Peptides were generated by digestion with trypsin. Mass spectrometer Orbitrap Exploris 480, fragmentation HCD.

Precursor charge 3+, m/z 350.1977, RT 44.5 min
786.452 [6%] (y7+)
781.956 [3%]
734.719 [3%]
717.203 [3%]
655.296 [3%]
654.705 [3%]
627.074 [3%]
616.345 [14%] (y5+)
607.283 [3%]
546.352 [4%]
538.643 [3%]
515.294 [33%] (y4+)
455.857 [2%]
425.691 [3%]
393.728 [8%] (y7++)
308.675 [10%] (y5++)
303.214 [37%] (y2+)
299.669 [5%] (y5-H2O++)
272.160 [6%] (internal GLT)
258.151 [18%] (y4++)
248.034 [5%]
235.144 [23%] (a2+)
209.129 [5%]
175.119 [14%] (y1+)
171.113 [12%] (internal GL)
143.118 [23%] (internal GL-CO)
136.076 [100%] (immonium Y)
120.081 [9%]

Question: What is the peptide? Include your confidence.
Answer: YVGLTPDKR [0.99]

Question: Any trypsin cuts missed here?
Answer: It contains 1, located after K8.

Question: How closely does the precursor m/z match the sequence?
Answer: With a calculated m/z of 350.1977, the error comes to 0.0 ppm.

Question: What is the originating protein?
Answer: DNA topoisomerase 3-alpha (TOP3A, Q13472), residues 550 to 558.